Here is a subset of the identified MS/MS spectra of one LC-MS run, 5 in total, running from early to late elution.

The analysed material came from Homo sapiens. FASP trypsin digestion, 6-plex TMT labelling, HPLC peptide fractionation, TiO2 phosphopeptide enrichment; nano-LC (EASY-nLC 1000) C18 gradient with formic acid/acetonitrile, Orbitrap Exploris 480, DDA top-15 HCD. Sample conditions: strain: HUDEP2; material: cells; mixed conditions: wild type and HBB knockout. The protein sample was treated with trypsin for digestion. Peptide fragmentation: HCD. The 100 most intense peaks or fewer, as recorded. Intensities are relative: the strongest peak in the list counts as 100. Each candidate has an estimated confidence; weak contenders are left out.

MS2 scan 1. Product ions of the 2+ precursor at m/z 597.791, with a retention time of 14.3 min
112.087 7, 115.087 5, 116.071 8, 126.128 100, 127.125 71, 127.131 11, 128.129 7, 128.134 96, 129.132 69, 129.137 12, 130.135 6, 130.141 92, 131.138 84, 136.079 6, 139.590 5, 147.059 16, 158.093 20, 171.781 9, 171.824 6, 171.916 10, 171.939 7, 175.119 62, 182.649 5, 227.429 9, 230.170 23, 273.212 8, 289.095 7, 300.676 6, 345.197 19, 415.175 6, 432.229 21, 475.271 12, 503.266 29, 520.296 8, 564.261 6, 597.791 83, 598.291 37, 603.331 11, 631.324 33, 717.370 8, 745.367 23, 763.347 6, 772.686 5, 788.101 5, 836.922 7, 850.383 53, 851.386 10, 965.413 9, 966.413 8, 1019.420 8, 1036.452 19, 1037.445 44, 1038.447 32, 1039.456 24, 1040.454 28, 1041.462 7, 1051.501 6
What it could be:
* [+229.1629]-DSAQNC[+71.0371]TR, probable
Fragment assignments: 112.087 imm(R-NH3), 126.128 reporter ion, 127.125 reporter ion, 127.131 reporter ion, 128.129 reporter ion, 128.134 reporter ion, 129.132 reporter ion, 129.137 reporter ion, 130.135 reporter ion, 130.141 reporter ion, 131.138 reporter ion, 158.093 y1-NH3, 175.119 y1, 230.170 whole tag, 289.095 int(NC[+71.0371]), 345.197 b1, 432.229 b2, 475.271 a3, 503.266 b3, 564.261 y4, 597.791 prec++, 598.291 prec++ isotope, 603.331 a4, 631.324 b4, 717.370 a5, 745.367 b5, 763.347 y6, 850.383 y7, 851.386 y7 isotope

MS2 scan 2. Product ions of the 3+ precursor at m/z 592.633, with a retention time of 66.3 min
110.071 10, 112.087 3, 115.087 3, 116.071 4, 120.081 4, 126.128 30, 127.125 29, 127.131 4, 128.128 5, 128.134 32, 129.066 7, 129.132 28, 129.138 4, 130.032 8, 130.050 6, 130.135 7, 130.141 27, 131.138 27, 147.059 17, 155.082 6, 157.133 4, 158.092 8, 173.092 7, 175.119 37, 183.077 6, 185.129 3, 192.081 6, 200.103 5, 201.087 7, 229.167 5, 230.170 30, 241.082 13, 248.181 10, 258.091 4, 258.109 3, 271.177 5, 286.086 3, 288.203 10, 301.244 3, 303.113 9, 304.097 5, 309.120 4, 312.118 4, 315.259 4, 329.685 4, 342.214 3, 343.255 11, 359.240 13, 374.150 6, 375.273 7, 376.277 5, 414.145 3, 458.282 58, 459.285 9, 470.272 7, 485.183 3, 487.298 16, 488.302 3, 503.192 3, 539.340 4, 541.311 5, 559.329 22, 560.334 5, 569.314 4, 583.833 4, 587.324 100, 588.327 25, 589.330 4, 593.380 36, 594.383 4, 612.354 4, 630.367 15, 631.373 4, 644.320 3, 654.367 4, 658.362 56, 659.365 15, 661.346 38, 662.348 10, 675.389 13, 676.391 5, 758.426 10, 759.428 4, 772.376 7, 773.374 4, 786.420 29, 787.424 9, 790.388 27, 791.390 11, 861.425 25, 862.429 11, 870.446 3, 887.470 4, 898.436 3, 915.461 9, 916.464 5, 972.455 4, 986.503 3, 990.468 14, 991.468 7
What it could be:
* [+229.1629]-LDEAQEAEC[+71.0371]QALR, probable
Fragment assignments: 112.087 imm(R-NH3), 126.128 reporter ion, 127.125 reporter ion, 127.131 reporter ion, 128.128 reporter ion, 128.134 reporter ion, 129.132 reporter ion, 129.138 reporter ion, 130.135 reporter ion, 130.141 reporter ion, 131.138 reporter ion, 157.133 int(AL-CO), 158.092 y1-NH3, 173.092 int(EA-CO), 175.119 y1, 183.077 int(EA-H2O), 185.129 int(AL), 200.103 int(AQ), 201.087 int(EA), 230.170 whole tag, 258.109 int(QE), 271.177 y2-NH3, 286.086 int(EC[+71.0371]-H2O), 288.203 y2, 303.113 int(C[+71.0371]Q), 304.097 int(EC[+71.0371]), 315.259 a1, 342.214 y3-NH3, 343.255 b1, 359.240 y3, 374.150 int(C[+71.0371]QA), 458.282 b2, 459.285 b2 isotope, 470.272 y4-NH3, 487.298 y4, 488.302 y4 isotope, 503.192 int(AEC[+71.0371]Q), 559.329 a3, 560.334 a3 isotope, 569.314 b3-H2O, 587.324 b3, 588.327 b3 isotope, 589.330 b3 2nd isotope, 630.367 a4, 631.373 a4 isotope, 644.320 y5-NH3, 658.362 b4, 659.365 b4 isotope, 661.346 y5, 662.348 y5 isotope, 758.426 a5, 759.428 a5 isotope, 772.376 y6-H2O, 773.374 y6-H2O isotope, 786.420 b5, 787.424 b5 isotope, 790.388 y6, 791.390 y6 isotope, 861.425 y7, 862.429 y7 isotope, 887.470 a6, 898.436 b6-NH3, 915.461 b6, 916.464 b6 isotope, 972.455 y8-H2O, 986.503 b7, 990.468 y8, 991.468 y8 isotope

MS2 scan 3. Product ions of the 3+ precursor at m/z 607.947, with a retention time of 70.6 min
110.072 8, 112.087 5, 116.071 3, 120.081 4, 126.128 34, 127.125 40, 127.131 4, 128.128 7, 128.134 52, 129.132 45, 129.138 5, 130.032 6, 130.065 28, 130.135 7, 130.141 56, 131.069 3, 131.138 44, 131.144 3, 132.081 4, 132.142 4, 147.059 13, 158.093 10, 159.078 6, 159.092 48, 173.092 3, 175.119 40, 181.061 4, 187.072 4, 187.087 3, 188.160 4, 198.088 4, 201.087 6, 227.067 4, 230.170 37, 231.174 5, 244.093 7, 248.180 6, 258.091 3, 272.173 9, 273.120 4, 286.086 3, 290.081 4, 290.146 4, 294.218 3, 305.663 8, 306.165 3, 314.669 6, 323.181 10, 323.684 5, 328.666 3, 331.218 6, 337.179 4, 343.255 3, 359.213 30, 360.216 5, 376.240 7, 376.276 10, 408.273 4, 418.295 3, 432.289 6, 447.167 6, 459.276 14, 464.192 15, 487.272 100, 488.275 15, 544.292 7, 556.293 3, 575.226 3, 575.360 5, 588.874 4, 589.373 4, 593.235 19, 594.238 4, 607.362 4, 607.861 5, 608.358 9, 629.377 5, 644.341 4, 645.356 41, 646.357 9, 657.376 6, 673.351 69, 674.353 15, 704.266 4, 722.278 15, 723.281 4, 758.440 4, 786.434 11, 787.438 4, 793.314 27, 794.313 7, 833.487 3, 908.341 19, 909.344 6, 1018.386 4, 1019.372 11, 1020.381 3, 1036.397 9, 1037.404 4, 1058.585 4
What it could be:
* [+229.1629]-EQWIQDAEEC[+71.0371]DR, probable
Fragment assignments: 112.087 imm(R-NH3), 126.128 reporter ion, 127.125 reporter ion, 127.131 reporter ion, 128.128 reporter ion, 128.134 reporter ion, 129.132 reporter ion, 129.138 reporter ion, 130.135 reporter ion, 130.141 reporter ion, 131.138 reporter ion, 131.144 reporter ion, 132.142 reporter ion isotope, 158.093 y1-NH3, 159.078 int(DA-CO), 159.092 imm(W), 173.092 int(AE-CO), 175.119 y1, 187.072 int(DA), 201.087 int(AE), 230.170 whole tag, 231.174 whole tag isotope, 244.093 int(QD), 273.120 y2-NH3, 290.081 int(C[+71.0371]D), 290.146 y2, 331.218 a1, 359.213 b1, 360.216 b1 isotope, 447.167 y3-NH3, 459.276 a2, 464.192 y3, 487.272 b2, 488.275 b2 isotope, 575.226 y4-H2O, 593.235 y4, 594.238 y4 isotope, 645.356 a3, 646.357 a3 isotope, 673.351 b3, 674.353 b3 isotope, 704.266 y5-H2O, 722.278 y5, 723.281 y5 isotope, 758.440 a4, 786.434 b4, 787.438 b4 isotope, 793.314 y6, 794.313 y6 isotope, 908.341 y7, 909.344 y7 isotope, 1018.386 y8-H2O, 1019.372 y8-NH3, 1020.381 y8-NH3 isotope, 1036.397 y8, 1037.404 y8 isotope

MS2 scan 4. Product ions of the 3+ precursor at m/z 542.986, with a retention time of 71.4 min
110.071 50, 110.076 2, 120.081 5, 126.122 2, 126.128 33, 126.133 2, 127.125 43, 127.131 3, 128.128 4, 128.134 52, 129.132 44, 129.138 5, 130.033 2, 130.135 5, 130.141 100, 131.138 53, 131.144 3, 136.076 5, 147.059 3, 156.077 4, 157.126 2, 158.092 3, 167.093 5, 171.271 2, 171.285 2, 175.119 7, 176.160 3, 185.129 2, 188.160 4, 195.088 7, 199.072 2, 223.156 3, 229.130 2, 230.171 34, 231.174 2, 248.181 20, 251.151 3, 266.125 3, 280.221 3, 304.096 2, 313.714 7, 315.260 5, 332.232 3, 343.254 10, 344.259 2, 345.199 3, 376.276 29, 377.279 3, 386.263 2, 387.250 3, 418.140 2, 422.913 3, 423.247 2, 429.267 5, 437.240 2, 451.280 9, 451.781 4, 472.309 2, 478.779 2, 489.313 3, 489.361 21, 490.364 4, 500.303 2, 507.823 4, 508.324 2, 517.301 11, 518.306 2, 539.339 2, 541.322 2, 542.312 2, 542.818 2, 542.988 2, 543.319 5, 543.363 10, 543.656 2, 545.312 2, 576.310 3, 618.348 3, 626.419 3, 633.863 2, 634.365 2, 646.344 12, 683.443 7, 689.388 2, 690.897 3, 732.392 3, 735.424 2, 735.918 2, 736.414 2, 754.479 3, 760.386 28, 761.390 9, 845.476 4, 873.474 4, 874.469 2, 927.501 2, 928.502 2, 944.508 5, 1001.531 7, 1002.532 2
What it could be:
* [+229.1629]-LC[+71.0371]ENIAGHLK[+229.1629], probable
Fragment assignments: 110.071 imm(H), 126.122 reporter ion, 126.128 reporter ion, 126.133 reporter ion, 127.125 reporter ion, 127.131 reporter ion, 128.128 reporter ion, 128.134 reporter ion, 129.132 reporter ion, 129.138 reporter ion, 130.135 reporter ion, 130.141 reporter ion, 131.138 reporter ion, 131.144 reporter ion, 167.093 int(GH-CO), 185.129 int(IA), 195.088 int(GH), 223.156 int(HL-CO), 230.171 whole tag, 231.174 whole tag isotope, 251.151 int(HL), 266.125 int(AGH), 304.096 int(C[+71.0371]E), 313.714 y3++, 315.260 a1, 343.254 b1, 344.259 b1 isotope, 376.276 y1, 377.279 y1 isotope, 418.140 int(C[+71.0371]EN), 489.361 y2, 490.364 y2 isotope, 517.301 b2, 518.306 b2 isotope, 542.988 prec+++, 618.348 a3, 626.419 y3, 646.344 b3, 683.443 y4, 732.392 a4, 754.479 y5, 760.386 b4, 761.390 b4 isotope, 845.476 a5, 873.474 b5, 944.508 b6, 1001.531 b7, 1002.532 b7 isotope

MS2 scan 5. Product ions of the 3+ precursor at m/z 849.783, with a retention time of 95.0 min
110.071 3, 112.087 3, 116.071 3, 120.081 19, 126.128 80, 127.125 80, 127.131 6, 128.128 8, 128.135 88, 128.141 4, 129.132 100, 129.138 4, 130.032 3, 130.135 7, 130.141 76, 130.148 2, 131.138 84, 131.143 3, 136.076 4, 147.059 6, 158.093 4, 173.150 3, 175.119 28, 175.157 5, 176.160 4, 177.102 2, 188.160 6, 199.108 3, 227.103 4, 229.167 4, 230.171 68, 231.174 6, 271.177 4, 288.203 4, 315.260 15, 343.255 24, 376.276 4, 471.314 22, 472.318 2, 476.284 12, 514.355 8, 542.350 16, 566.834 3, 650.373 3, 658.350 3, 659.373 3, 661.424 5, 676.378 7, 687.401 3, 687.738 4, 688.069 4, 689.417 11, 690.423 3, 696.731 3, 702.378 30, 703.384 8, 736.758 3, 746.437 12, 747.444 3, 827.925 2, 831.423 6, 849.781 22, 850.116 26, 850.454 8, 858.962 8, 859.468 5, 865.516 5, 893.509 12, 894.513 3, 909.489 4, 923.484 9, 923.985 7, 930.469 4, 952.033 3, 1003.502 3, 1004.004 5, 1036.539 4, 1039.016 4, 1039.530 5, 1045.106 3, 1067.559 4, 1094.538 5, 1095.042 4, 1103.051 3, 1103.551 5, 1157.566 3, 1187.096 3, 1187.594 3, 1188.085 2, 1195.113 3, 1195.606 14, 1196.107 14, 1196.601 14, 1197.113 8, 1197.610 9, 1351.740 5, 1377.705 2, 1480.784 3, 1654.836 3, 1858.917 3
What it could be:
* [+229.1629]-LQAFGFC[+71.0371]EYK[+229.1629]EPESTLR, probable
Fragment assignments: 112.087 imm(R-NH3), 120.081 imm(F), 126.128 reporter ion, 127.125 reporter ion, 127.131 reporter ion, 128.128 reporter ion, 128.135 reporter ion, 128.141 reporter ion, 129.132 reporter ion, 129.138 reporter ion, 130.135 reporter ion, 130.141 reporter ion, 130.148 reporter ion, 131.138 reporter ion, 131.143 reporter ion, 136.076 imm(Y), 158.093 y1-NH3, 175.119 y1, 199.108 int(EP-CO), 227.103 int(EP), 230.171 whole tag, 231.174 whole tag isotope, 271.177 y2-NH3, 288.203 y2, 315.260 a1, 343.255 b1, 471.314 b2, 472.318 b2 isotope, 476.284 y4, 514.355 a3, 542.350 b3, 650.373 int(EYK[+229.1629]), 661.424 a4, 676.378 y9++, 689.417 b4, 690.423 b4 isotope, 702.378 y6, 703.384 y6 isotope, 746.437 b5, 747.444 b5 isotope, 827.925 y11++, 831.423 y7, 849.781 prec+++, 850.116 prec+++ isotope, 850.454 prec+++ 2nd isotope, 858.962 b10++, 859.468 b10++ isotope, 865.516 a6, 893.509 b6, 894.513 b6 isotope, 923.484 b11++, 923.985 b11++ isotope, 1003.502 y14++, 1004.004 y14++ isotope, 1036.539 b13++, 1039.016 y15++, 1067.559 b7, 1094.538 y16-NH3++, 1095.042 y16-NH3++ isotope, 1103.051 y16++, 1103.551 y16++ isotope, 1351.740 y9, 1480.784 y10, 1654.836 y11, 1858.917 y13